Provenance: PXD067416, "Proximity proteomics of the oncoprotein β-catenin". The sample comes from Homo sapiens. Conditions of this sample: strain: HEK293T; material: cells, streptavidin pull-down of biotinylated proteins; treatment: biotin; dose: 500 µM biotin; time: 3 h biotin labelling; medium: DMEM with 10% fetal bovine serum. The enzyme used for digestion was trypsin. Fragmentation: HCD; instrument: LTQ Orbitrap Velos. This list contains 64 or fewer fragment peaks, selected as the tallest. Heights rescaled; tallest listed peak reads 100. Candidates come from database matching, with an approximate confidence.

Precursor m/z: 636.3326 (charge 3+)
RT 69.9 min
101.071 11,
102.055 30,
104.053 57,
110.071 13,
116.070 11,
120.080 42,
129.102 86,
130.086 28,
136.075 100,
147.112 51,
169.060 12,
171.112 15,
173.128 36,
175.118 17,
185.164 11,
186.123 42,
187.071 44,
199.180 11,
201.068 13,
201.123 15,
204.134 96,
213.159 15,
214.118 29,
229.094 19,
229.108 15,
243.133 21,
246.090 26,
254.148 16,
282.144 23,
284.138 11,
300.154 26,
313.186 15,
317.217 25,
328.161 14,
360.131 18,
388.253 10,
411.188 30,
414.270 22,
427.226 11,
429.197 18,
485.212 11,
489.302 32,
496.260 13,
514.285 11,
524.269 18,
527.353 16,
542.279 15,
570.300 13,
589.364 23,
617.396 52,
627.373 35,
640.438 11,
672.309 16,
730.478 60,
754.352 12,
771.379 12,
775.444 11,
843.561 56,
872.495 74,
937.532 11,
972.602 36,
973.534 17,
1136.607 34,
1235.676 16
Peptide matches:
* MNNVNVVYTPWSNLKK (prob. 99%)
Elemental formula: C86H135N23O24S; Theoretical neutral mass: 1905.9771 Da; Error: -0.6 ppm; Explained intensity: 37%; Bonds covered: 9 of 15; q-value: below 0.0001; Protein match: Coiled-coil domain-containing protein 25 (CCDC25, Q86WR0); Protein positions: 85-100; Taxon: Homo sapiens; Residues whose order the peaks leave open: M1-N2, V4-V6, S12-K15
Ions assigned:
104.053	imm(M)
129.102	y1-H2O
130.086	y1-NH3
136.075	imm(Y)
147.112	y1
246.090	b2
313.186	internal VNV
328.161	internal NNV
360.131	b3
427.226	internal NVNV
485.212	internal PWSN
589.364	y5
672.309	b6
754.352	b7-NH3
771.379	b7
775.444	y6
872.495	y7
973.534	y8
1136.607	y9
1235.676	y10